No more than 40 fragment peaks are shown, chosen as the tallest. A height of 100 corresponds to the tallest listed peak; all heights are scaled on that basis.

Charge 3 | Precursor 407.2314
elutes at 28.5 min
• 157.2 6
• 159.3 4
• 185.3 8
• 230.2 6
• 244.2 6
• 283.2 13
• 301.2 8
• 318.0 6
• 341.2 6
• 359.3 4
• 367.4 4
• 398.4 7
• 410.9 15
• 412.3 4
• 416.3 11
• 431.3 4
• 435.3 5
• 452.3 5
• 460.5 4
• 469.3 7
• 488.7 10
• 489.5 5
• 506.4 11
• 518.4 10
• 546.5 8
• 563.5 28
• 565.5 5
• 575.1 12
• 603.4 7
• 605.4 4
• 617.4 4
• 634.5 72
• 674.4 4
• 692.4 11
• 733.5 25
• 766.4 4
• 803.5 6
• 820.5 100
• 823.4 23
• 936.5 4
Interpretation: AGDGVSVAFIRK (confidence 99%)
Modified residues: none
Precursor mass error: +0.2 ppm
Intensity explained: 68%
Cleavages seen: 9 of 11
Neutral mass: 1218.672 Da
Order not shown by the fragments: I10-K12
Fragment assignments: 416.3 = y3; 563.5 = y4; 634.5 = y5; 733.5 = y6; 367.4 = y6++; 820.5 = y7; 410.9 = y7++; 460.5 = y8++; 488.7 = y9++; 546.5 = y10++; 575.1 = y11++; 301.2 = b4; 398.4 = y3-H2O; 617.4 = y5-NH3; 283.2 = b4-H2O; 469.3 = b6-H2O

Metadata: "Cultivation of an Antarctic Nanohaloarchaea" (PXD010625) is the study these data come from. Recorded for this sample: run type: fraction series; organism: Candidatus Nanohaloarchaeum antarcticus with Halorubrum lacusprofundi (enrichment co-culture); material: cells (whole cell protein extract); extract: SDS-PAGE gel slice, in-gel trypsin digest; fraction: gel slice below 52 kDa. Protease used: trypsin. Instrument for these spectra: Orbitrap Fusion Lumos. The fragment scans are low resolution (about ±0.5 m/z).